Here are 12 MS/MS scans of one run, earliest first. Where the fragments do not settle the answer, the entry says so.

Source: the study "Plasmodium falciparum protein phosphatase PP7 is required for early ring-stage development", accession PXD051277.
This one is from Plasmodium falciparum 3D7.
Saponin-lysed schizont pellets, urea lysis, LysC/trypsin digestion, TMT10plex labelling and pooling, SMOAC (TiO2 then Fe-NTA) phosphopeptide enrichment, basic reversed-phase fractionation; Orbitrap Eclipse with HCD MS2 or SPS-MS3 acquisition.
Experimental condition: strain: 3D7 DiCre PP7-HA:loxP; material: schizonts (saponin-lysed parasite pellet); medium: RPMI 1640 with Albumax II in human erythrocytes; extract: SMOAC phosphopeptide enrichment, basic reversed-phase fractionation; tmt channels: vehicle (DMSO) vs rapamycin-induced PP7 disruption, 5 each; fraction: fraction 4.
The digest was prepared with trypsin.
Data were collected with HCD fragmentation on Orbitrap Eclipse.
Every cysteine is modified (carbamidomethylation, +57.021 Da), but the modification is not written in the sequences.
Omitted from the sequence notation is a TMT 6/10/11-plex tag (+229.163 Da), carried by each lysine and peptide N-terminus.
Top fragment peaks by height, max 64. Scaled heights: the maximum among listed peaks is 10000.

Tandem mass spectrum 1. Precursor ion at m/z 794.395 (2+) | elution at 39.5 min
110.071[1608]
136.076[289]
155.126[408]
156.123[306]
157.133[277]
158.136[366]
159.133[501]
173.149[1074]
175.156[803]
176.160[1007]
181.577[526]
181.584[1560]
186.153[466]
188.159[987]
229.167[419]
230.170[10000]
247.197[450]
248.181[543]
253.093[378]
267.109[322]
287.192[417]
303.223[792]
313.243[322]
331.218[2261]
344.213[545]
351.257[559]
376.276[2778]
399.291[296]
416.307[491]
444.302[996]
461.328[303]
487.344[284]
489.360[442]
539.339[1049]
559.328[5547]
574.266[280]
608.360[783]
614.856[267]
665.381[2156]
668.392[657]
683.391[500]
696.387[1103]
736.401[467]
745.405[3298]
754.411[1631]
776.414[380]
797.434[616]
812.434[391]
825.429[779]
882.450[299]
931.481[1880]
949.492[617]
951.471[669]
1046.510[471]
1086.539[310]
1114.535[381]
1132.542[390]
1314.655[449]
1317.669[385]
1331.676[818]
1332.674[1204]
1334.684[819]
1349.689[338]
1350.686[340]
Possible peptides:
1. TIDHEGS(+79.97)YK - 99%
Elemental formula: C61[13C]8H109N14[15N]2O24P
Calculated monoisotopic mass: 1586.7747 Da
Share of listed intensity explained: 64%
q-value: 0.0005
From protein: WD repeat-containing protein (PF3D7_1443400, Q8IL37)
Location: 329-337
Fragment annotation:
110.07: H immonium
136.08: Y immonium
230.17: intact tag
253.09: internal-DH
267.11: internal-HE
303.22: a1
331.22: b1
376.28: y1
416.31: a2
444.30: b2
539.34: y2
559.33: b3
608.36: y3-H3PO4
665.38: y4-H3PO4
668.39: a4
696.39: b4
745.41: precursor-H3PO4(2+)
797.43: a5
825.43: b5
882.45: b6
931.48: y6-H3PO4
951.47: b7-H3PO4
1046.51: y7-H3PO4
1114.54: b8-H3PO4

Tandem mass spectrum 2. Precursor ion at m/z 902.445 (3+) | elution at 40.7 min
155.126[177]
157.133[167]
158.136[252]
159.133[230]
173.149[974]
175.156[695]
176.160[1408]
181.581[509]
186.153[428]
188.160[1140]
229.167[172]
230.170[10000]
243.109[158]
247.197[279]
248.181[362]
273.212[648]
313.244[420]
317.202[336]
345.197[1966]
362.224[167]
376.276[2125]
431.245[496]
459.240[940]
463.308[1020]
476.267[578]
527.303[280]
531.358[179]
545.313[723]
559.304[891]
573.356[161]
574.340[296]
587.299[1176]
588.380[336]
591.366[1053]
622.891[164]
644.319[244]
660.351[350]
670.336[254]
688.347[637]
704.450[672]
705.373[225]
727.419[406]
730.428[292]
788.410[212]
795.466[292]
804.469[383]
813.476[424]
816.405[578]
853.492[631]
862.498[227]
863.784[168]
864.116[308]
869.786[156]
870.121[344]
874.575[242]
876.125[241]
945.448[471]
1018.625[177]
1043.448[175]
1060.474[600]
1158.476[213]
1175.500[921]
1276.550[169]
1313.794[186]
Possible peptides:
1. DNQTQEDDTSS(+79.97)NKIQSK - 85%
2. DNQTQEDDTS(+79.97)SNKIQSK - 10%
Localization is not certain.
Elemental formula: C99[13C]12H185N27[15N]3O45P
Calculated monoisotopic mass: 2704.3161 Da
Share of listed intensity explained: 65%
From protein: RNA helicase (PF3D7_0518500, A0A5K1K868)
Location: 137-153
Fragment annotation (top candidate):
230.17: intact tag
317.20: a1
345.20: b1
376.28: y1
431.25: a2
459.24: b2
463.31: y2
531.36: y5(2+)
559.30: a3
573.36: y3-H2O
574.34: y3-NH3
587.30: b3
588.38: y6(2+)
591.37: y3
622.89: y7-H3PO4(2+)
660.35: a4
670.34: b4-H2O
688.35: b4
704.45: y4
788.41: a5
816.41: b5
869.79: precursor-H3PO4(3+)
870.12: precursor-H3PO4(3+) iso1
945.45: b6
1043.45: b7-NH3
1060.47: b7
1158.48: b8-NH3
1175.50: b8
1276.55: b9

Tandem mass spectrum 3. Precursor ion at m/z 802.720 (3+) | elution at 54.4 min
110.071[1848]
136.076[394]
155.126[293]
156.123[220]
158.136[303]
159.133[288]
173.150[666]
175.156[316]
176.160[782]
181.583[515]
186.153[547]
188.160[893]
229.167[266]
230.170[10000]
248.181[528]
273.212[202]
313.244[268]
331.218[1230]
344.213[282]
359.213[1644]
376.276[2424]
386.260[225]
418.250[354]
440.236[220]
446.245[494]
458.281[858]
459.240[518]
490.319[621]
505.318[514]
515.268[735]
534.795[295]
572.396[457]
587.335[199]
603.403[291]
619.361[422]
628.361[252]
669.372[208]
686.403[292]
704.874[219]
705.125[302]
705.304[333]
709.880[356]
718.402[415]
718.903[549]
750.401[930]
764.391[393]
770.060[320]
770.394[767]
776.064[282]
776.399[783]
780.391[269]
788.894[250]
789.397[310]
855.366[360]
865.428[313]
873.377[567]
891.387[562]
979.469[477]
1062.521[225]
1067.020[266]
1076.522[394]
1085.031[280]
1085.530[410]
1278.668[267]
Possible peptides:
1. ESS(+79.97)GGEDVKNDMNEK - 95%
Elemental formula: C87[13C]12H164N22[15N]3O39PS
Calculated monoisotopic mass: 2405.1390 Da
Share of listed intensity explained: 55%
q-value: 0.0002
From protein: Rab GTPase activator, putative (PF3D7_1467900, Q8IKF8)
Location: 1169-1183
Fragment annotation:
230.17: intact tag
331.22: a1
359.21: b1
376.28: y1
418.25: a2
446.25: b2
505.32: y2
515.27: b3-H3PO4
587.34: internal-KND
619.36: y3
686.40: internal-DVKN
718.40: y8(2+)
718.90: y8(2+) iso1
750.40: y4
770.06: precursor-H3PO4(3+)
770.39: precursor-H3PO4(3+) iso1
865.43: y5
873.38: b7-H3PO4
979.47: y6

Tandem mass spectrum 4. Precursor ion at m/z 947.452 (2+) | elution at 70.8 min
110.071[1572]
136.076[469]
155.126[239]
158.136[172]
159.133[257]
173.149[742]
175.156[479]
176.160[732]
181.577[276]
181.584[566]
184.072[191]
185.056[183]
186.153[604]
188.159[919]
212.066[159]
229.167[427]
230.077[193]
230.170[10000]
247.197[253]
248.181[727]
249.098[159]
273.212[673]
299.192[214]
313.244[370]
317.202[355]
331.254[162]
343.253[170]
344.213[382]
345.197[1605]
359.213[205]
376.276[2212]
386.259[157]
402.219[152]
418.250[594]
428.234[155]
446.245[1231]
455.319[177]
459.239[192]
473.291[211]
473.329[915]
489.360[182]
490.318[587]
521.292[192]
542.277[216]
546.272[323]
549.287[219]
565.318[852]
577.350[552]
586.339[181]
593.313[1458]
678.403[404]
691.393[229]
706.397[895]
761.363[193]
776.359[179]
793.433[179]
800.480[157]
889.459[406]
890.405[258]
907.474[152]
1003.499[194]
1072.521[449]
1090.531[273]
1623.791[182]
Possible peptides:
1. DTFLSS(+79.97)NENSNK - 90%
Elemental formula: C71[13C]8H127N18[15N]2O31P
Calculated monoisotopic mass: 1892.8923 Da
Share of listed intensity explained: 57%
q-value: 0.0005
From protein: Uncharacterized protein (PF3D7_1308400, C0H5A6)
Location: 4899-4910
Fragment annotation:
230.17: intact tag
317.20: a1
345.20: b1
376.28: y1
418.25: a2
428.23: b2-H2O
446.25: b2
473.29: y2-NH3
490.32: y2
565.32: a3
577.35: y3
593.31: b3
678.40: a4
691.39: y4
706.40: b4
793.43: b5
1003.50: y7-H3PO4
1090.53: y8-H3PO4

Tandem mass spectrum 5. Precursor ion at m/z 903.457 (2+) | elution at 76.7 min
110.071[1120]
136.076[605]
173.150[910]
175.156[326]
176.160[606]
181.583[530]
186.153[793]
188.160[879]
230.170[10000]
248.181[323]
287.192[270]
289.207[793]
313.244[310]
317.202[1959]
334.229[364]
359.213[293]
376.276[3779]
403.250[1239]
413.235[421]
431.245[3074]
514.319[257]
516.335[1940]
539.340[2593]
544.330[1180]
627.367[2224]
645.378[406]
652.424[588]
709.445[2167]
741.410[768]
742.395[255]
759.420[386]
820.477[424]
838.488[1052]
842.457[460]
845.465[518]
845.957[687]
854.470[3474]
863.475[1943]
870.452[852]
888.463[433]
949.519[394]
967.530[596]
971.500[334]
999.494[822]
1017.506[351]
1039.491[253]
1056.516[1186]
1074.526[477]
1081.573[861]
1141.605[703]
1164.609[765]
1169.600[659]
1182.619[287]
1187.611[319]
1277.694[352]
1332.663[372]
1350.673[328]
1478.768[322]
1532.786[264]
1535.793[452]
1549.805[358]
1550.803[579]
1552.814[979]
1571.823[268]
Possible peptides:
1. SNLT(+79.97)NEEGLYK - 99%
Elemental formula: C70[13C]8H127N16[15N]2O28P
Calculated monoisotopic mass: 1804.9014 Da
Share of listed intensity explained: 71%
From protein: Uncharacterized protein (PF3D7_1019100, Q8IJL1)
Location: 541-551
Fragment annotation:
136.08: Y immonium
230.17: intact tag
289.21: a1
317.20: b1
376.28: y1
403.25: a2
413.24: b2-H2O
431.25: b2
516.34: a3
539.34: y2
544.33: b3
627.37: b4-H3PO4
652.42: y3
709.45: y4
741.41: b5-H3PO4
820.48: y5-H2O
838.49: y5
854.47: precursor-H3PO4(2+)
870.45: b6-H3PO4
949.52: y6-H2O
967.53: y6
999.49: b7-H3PO4
1056.52: b8-H3PO4
1081.57: y7
1164.61: y8-H3PO4
1169.60: b9-H3PO4
1277.69: y9-H3PO4
1332.66: b10-H3PO4

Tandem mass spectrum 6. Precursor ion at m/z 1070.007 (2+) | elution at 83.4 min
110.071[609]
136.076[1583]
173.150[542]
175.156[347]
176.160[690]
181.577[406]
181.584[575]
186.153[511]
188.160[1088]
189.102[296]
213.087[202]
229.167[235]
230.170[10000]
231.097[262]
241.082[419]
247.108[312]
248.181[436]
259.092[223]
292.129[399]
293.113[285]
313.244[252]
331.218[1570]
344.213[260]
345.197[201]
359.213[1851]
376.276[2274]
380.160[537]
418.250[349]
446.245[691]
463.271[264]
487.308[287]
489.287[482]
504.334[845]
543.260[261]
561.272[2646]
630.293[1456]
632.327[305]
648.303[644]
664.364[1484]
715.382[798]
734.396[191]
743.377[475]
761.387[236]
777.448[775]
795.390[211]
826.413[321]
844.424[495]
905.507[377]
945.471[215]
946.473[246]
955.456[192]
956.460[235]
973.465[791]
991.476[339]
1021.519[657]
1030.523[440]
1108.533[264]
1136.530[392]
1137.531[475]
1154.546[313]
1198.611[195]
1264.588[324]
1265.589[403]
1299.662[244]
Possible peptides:
1. ESDSLT(+79.97)EYQLCQK - 95%
Elemental formula: C82[13C]8H146N19[15N]2O34PS
Calculated monoisotopic mass: 2138.0008 Da
Share of listed intensity explained: 69%
From protein: P-type Ca(2+) transporter (PF3D7_0106300, Q76NN8)
Location: 378-390
Fragment annotation:
136.08: Y immonium
230.17: intact tag
292.13: internal-YQ
293.11: internal-EY
331.22: a1
359.21: b1
376.28: y1
418.25: a2
446.25: b2
487.31: y2-NH3
504.33: y2
543.26: b3-H2O
561.27: b3
630.29: b4-H2O
648.30: b4
664.36: y3
743.38: b5-H2O
761.39: b5
777.45: y4
844.42: b6-H3PO4
905.51: y5
973.47: b7-H3PO4
1136.53: b8-H3PO4
1137.53: b8-H3PO4 iso1
1264.59: b9-H3PO4
1265.59: b9-H3PO4 iso1

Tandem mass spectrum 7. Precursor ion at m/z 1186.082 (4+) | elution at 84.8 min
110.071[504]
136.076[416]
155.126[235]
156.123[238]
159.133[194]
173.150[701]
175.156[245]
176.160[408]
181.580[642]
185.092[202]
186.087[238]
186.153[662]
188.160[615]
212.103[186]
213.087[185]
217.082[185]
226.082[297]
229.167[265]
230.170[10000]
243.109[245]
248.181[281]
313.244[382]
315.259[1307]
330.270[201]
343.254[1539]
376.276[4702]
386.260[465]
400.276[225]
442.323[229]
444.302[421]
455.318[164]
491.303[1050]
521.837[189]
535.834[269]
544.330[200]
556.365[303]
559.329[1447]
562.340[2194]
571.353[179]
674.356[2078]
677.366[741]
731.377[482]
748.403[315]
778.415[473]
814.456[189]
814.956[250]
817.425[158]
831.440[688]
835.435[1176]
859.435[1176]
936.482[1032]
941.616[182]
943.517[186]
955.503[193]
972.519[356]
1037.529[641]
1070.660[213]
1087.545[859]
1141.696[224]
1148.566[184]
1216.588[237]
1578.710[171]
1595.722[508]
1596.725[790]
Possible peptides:
1. ITDDGQIDETYDPKKEEATASTS(+79.97)GAANQTTGTDADK - 30%
2. ITDDGQIDETYDPKKEEATAS(+79.97)TSGAANQTTGTDADK - 30%
3. ITDDGQIDETYDPKKEEATAST(+79.97)SGAANQTTGTDADK - 20%
4. ITDDGQIDETYDPKKEEAT(+79.97)ASTSGAANQTTGTDADK - 15%
Localization is not certain.
From protein: Polyadenylate-binding protein (PF3D7_1224300, Q8I5H4)
Location: 256-291
Fragment annotation (top candidate):
136.08: Y immonium
185.09: internal-DP-CO
186.09: internal-GQ
213.09: internal-DP
217.08: internal-TD
230.17: intact tag
243.11: internal-NQ
315.26: a1
343.25: b1
376.28: y1
444.30: b2
455.32: internal-PK
491.30: y2
544.33: y3-H2O
559.33: b3
562.34: y3
674.36: b4
677.37: y4
731.38: b5
778.42: y5
817.43: y6-H2O
831.44: a6
835.44: y6
859.44: b6
936.48: y7
941.62: internal-PKKE
972.52: b7
1037.53: y8
1070.66: internal-PKKEE
1087.55: b8
1141.70: internal-PKKEEA
1148.57: y9-NH3
1216.59: b9
1578.71: b12-NH3
1595.72: b12
1596.73: b12 iso1

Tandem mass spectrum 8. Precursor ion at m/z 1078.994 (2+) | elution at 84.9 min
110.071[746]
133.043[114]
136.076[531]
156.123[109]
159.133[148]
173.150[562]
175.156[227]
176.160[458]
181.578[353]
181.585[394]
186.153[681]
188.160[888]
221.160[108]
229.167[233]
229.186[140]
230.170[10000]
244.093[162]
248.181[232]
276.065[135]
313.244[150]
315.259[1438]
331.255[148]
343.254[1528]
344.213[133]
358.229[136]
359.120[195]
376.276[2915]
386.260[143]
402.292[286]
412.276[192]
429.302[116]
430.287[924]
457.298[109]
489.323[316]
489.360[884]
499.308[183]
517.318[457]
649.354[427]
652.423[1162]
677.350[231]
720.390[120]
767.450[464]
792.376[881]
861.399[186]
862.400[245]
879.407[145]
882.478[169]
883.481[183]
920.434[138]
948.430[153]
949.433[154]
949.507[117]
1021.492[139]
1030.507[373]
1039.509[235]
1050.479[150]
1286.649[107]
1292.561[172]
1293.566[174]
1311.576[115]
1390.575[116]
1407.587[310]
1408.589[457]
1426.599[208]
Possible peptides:
1. LSSCDSS(+79.97)TQDDYLK - 70%
2. LSSCDSST(+79.97)QDDYLK - 20%
3. LSSCDS(+79.97)STQDDYLK - 5%
Localization is not certain.
From protein: VPS13 domain-containing protein, putative (PF3D7_1346400, C0H5H6)
Location: 395-408
Fragment annotation (top candidate):
133.04: C(cam) immonium
136.08: Y immonium
230.17: intact tag
244.09: internal-QD
276.07: internal-CD
315.26: a1
343.25: b1
359.12: internal-QDD
376.28: y1
402.29: a2
412.28: b2-H2O
430.29: b2
489.32: a3
489.36: y2
499.31: b3-H2O
517.32: b3
649.35: a4
652.42: y3
677.35: b4
767.45: y4
792.38: b5
861.40: b6-H2O
879.41: b6
882.48: y5
883.48: y5 iso1
948.43: b7-H3PO4
949.43: b7-H3PO4 iso1
1292.56: b10-H3PO4
1293.57: b10-H3PO4 iso1
1407.59: b11-H3PO4
1408.59: b11-H3PO4 iso1

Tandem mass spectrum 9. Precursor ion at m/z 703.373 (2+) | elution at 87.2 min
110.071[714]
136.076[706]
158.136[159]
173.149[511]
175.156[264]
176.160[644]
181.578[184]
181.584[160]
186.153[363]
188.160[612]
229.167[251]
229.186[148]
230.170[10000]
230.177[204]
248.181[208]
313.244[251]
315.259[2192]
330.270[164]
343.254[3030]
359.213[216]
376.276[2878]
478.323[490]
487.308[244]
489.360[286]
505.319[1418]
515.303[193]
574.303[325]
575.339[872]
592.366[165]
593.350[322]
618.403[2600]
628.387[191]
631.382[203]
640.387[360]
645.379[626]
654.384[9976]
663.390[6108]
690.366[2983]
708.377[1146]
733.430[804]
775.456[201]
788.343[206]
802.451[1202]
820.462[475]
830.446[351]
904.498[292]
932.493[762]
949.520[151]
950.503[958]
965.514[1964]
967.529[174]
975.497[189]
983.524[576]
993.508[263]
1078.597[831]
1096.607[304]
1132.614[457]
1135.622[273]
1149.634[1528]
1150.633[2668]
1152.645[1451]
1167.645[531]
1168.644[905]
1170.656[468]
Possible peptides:
1. LYS(+79.97)DIEK - 99%
Elemental formula: C55[13C]8H103N10[15N]2O21P
Calculated monoisotopic mass: 1404.7307 Da
Share of listed intensity explained: 60%
From protein: LEM3/CDC50 family protein, putative (PF3D7_1029400, Q8IJB1)
Location: 67-73
Fragment annotation:
136.08: Y immonium
230.17: intact tag
315.26: a1
343.25: b1
376.28: y1
478.32: a2
487.31: y2-H2O
505.32: y2
575.34: b3-H3PO4
618.40: y3
654.38: precursor-H3PO4(2+)
690.37: b4-H3PO4
733.43: y4
788.34: b4
802.45: y5-H3PO4
932.49: b6-H3PO4
965.51: y6-H3PO4

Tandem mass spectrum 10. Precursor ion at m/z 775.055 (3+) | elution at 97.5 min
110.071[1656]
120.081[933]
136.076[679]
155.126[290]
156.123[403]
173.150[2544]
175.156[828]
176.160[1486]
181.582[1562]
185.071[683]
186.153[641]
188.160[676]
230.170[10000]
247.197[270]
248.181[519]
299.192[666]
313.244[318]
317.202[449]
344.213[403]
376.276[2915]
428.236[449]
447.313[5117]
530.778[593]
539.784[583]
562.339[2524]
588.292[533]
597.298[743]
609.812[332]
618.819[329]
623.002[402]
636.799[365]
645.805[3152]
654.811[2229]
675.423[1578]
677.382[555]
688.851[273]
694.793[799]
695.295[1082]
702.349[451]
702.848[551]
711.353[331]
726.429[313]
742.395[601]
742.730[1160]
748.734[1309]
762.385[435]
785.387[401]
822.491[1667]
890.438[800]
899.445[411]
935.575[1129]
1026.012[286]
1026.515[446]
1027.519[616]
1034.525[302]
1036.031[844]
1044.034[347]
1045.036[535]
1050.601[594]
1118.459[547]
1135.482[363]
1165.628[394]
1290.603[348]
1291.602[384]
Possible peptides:
1. S(+79.97)EKCDDDIFLDAK - 99%
Elemental formula: C89[13C]12H163N19[15N]3O35PS
Calculated monoisotopic mass: 2322.1423 Da
Share of listed intensity explained: 57%
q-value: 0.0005
From protein: Eukaryotic translation initiation factor 5, putative (PF3D7_1206700, Q8I5X8)
Location: 535-547
Fragment annotation:
120.08: F immonium
230.17: intact tag
376.28: y1
428.24: b2-H3PO4
447.31: y2
530.78: b5-H3PO4(2+)
562.34: y3
588.29: b6-H3PO4(2+)
645.81: b7-H3PO4(2+)
675.42: y4
694.79: b7(2+)
695.30: b7(2+) iso1
702.35: b8-H3PO4(2+)
702.85: b8-H3PO4(2+) iso1
742.40: precursor-H3PO4(3+)
742.73: precursor-H3PO4(3+) iso1
822.49: y5
935.58: y6
1050.60: y7
1165.63: y8
1290.60: b7-H3PO4
1291.60: b7-H3PO4 iso1

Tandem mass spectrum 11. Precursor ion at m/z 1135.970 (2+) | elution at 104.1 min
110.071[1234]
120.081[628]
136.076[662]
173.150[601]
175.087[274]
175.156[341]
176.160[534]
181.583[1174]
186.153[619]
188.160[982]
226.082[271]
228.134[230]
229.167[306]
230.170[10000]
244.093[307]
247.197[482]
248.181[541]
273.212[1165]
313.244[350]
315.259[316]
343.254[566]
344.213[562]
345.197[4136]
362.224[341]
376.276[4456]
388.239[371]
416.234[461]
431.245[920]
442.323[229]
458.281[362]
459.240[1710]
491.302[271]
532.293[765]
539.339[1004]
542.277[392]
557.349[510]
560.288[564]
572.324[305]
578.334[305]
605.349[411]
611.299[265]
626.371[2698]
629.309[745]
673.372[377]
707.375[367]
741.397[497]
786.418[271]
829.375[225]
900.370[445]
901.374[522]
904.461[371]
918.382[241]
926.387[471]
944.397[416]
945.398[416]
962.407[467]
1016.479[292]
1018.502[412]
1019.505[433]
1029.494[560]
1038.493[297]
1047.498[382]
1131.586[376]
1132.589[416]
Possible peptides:
1. DNTS(+79.97)MS(+79.97)DINYDSYK - 95%
Elemental formula: C84[13C]8H143N19[15N]2O39P2S
Calculated monoisotopic mass: 2269.9257 Da
Share of listed intensity explained: 59%
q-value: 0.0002
From protein: phosphoinositide 5-phosphatase (PF3D7_0705500, Q8IC15)
Location: 875-888
Fragment annotation:
136.08: Y immonium
230.17: intact tag
345.20: b1
376.28: y1
431.25: a2
459.24: b2
532.29: a3
539.34: y2
542.28: b3-H2O
560.29: b3
626.37: y3
629.31: b4-H3PO4
741.40: y4
904.46: y5
1018.50: y6
1019.51: y6 iso1
1131.59: y7
1132.59: y7 iso1
Probably co-isolated: LVDNDEGGFEEAHHENFSSEVSNSELNENEFVESDK, charge 4, m/z 1136.02; its peaks: b2 442.32, y2 491.30, b3 557.35, y3 578.33, y4 707.38, b5 786.42

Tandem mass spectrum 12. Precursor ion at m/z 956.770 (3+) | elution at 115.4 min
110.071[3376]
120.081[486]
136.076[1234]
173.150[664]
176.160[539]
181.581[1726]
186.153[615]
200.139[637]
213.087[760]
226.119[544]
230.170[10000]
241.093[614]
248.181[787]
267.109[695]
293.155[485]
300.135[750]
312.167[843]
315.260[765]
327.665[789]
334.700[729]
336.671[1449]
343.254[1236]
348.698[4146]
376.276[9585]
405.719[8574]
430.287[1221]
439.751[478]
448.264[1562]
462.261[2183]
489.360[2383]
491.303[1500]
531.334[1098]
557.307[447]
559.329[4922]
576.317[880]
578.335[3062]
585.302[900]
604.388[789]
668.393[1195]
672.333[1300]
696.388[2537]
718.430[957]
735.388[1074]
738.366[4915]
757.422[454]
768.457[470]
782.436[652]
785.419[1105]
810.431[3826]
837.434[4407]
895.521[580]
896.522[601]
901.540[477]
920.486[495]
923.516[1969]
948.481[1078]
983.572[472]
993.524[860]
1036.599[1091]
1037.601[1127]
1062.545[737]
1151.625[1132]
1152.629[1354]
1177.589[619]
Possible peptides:
1. ISEHNILDES(+79.97)FNS(+79.97)GVVCSDK - 99%
Elemental formula: C110[13C]8H190N28[15N]2O46P2S
Calculated monoisotopic mass: 2867.2856 Da
Share of listed intensity explained: 74%
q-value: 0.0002
From protein: Putative histone-lysine N-methyltransferase 1 (SET1, C6KTD2)
Location: 2965-2984
Fragment annotation:
110.07: H immonium
120.08: F immonium
230.17: intact tag
267.11: internal-EH
315.26: a1
343.25: b1
348.70: b4(2+)
376.28: y1
405.72: b5(2+)
430.29: b2
462.26: b6(2+)
491.30: y2
531.33: a3
559.33: b3
576.32: b8(2+)
578.34: y3
668.39: a4
696.39: b4
738.37: y4
782.44: a5
810.43: b5
837.43: y5
895.52: a6
896.52: a6 iso1
923.52: b6
993.52: y7
1036.60: b7
1037.60: b7 iso1
1062.55: y8-H3PO4
1151.63: b8
1152.63: b8 iso1